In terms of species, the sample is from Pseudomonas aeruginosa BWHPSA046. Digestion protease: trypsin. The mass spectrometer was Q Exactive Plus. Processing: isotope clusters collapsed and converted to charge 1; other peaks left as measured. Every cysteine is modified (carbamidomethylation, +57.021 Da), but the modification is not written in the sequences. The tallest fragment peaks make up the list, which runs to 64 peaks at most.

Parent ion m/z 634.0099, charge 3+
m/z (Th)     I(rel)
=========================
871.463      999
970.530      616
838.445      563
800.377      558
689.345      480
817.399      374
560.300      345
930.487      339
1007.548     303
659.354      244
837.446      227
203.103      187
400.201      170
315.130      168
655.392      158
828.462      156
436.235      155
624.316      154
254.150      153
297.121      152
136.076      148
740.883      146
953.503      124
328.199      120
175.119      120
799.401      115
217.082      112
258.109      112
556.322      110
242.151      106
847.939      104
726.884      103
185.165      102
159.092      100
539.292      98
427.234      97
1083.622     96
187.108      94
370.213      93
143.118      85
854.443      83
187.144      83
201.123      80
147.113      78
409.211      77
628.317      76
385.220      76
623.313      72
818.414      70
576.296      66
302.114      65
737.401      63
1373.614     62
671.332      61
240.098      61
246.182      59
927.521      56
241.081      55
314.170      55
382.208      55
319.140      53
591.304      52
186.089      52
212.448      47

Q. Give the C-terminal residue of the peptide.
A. Lysine (K).

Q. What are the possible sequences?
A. RIDK[Carbamyl]VTDVLQEGQEVK
Match probability: 90%
Close rivals: none found

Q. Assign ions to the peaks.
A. {"147.113": "y1", "246.182": "y2", "560.300": "y5", "689.345": "y6", "817.399": "y7", "409.211": "y7 2+", "930.487": "y8", "623.313": "y11 2+", "385.220": "b3", "556.322": "b4", "655.392": "b5", "328.199": "b5 2+", "871.463": "b7", "436.235": "b7 2+", "970.530": "b8", "1083.622": "b9", "671.332": "y6-H2O", "799.401": "y7-H2O", "800.377": "y7-NH3", "400.201": "y7-H2O 2+", "539.292": "b4-NH3", "370.213": "b6-NH3 2+", "854.443": "b7-NH3", "427.234": "b7-H2O 2+", "953.503": "b8-NH3", "186.089": "GQ internal", "201.123": "VT internal", "217.082": "TD internal", "240.098": "QE-H2O internal", "242.151": "LQ internal", "258.109": "QE internal", "297.121": "QEG-H2O internal", "315.130": "QEG internal"}

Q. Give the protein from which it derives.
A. Polyribonucleotide nucleotidyltransferase (pnp, Q9HV59), residues 659 to 674.